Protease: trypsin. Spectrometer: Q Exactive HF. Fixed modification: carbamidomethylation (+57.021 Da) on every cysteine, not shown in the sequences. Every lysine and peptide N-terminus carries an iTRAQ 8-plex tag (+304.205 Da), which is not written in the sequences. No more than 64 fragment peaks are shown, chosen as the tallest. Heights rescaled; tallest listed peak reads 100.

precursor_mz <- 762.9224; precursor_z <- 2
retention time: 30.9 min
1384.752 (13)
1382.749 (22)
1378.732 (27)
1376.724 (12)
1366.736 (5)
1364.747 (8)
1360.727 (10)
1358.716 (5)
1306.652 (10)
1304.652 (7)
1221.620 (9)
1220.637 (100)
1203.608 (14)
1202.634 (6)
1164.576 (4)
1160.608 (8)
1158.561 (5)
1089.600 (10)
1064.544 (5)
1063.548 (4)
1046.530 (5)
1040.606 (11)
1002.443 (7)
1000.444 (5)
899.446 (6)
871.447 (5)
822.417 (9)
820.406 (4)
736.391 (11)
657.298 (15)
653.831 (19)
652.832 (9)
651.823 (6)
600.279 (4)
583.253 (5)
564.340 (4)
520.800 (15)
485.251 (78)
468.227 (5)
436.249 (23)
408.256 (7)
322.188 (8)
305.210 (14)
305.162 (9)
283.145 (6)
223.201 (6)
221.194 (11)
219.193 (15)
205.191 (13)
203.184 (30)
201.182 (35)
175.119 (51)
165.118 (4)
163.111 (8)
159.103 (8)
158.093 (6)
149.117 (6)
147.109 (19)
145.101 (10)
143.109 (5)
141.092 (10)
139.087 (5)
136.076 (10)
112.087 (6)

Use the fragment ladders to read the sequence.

Precursor at m/z 762.9224 and 2+, hence neutral mass 1523.830 Da.

y ladder, starting at 19.018 for water plus a proton, read from the C-terminus:
y1 175.119: +156.101 = R
y2 322.188: +147.069 = F
y3 485.251: +163.063 = Y
y4 600.279: +115.028 = D
y5 657.298: +57.019 = G
y6 1089.600: +432.302 = K(+304.21)
What is left from the last y ion to MH+: 435.24 = M with the terminal +304.21

b ladder from the N-terminus, baseline proton = 1.007:
b1 436.249: +435.242 = M with the terminal +304.21
b(n) 1040.606: +604.357 = unidentified residues
Last b -> MH+ - H2O (whole peptide): 466.22 = unidentified residues

matched_peptide = MKGDYFR; calculated_mass = 1523.838 Da.

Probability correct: 99%
Assigned peaks:
mz,ion
175.12,y1
322.19,y2
485.25,y3
600.28,y4
657.30,y5
1089.60,y6
436.25,b1
1040.61,b4
520.80,b4(2+)
158.09,y1-17
305.16,y2-17
468.23,y3-17
583.25,y4-17
408.26,a1
112.09,R-17 immonium
136.08,Y immonium